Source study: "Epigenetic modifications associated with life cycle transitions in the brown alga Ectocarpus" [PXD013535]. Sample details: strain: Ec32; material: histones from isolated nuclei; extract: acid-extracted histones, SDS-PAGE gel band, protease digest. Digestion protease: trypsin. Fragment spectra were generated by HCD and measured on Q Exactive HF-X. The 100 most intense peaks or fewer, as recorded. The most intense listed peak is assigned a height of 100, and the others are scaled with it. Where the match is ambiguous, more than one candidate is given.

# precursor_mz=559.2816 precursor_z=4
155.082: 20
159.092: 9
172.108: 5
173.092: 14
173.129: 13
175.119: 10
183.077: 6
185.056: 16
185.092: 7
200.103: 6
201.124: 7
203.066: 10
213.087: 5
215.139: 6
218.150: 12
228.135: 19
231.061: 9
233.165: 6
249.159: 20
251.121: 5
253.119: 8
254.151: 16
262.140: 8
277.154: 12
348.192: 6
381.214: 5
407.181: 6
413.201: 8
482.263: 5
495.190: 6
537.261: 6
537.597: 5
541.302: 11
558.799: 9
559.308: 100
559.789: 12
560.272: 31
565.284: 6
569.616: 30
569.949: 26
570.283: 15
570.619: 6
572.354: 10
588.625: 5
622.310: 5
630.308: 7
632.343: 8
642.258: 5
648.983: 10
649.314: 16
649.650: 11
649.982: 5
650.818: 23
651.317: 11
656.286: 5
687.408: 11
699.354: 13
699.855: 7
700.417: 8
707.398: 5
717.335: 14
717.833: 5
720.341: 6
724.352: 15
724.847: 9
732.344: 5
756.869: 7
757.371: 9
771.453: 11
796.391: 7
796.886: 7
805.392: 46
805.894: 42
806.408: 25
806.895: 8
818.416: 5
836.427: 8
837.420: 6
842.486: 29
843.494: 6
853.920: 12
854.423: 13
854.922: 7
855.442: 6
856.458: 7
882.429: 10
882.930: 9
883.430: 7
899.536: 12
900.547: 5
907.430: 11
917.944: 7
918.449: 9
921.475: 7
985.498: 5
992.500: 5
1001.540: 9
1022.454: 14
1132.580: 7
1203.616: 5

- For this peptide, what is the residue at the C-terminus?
  Lysine, symbol K.

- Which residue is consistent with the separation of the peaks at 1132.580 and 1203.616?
  The peaks are 71.036 apart, matching alanine (A) with residue mass 71.037.

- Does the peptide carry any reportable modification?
  No modification to report.

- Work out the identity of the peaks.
  262.140 = y(2) | 687.408 = y(6) | 1001.540 = y(8) | 1132.580 = y(9) | 1203.616 = y(10) | 699.354 = y(12)^2 | 756.869 = y(13)^2 | 805.392 = y(14)^2 | 537.261 = y(14)^3 | 853.920 = y(15)^2 | 569.616 = y(15)^3 | 882.429 = y(16)^2 | 588.625 = y(16)^3 | 917.944 = y(17)^2 | 173.092 = b(2) | 837.420 = b(9) | 541.302 = y(5)-H2O | 796.391 = y(14)-H2O^2 | 155.082 = b(2)-H2O | 254.151 = b(3)-H2O | 413.201 = int. PSLD | 159.092 = W immonium | 537.597 = y(14)^3 isotope | 569.949 = y(15)^3 isotope | 570.283 = y(15)^3 2nd isotope | 570.619 = y(15)^3 3rd isotope | 699.855 = y(12)^2 isotope | 757.371 = y(13)^2 isotope | 796.886 = y(14)-H2O^2 isotope | 805.894 = y(14)^2 isotope | 854.423 = y(15)^2 isotope | 854.922 = y(15)^2 2nd isotope | 882.930 = y(16)^2 isotope | 883.430 = y(16)^2 2nd isotope | 918.449 = y(17)^2 isotope

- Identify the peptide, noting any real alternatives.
  ATVQAGPPDGHAMWQKPSLDK (confidence 0.99)

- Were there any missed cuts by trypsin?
  It has none.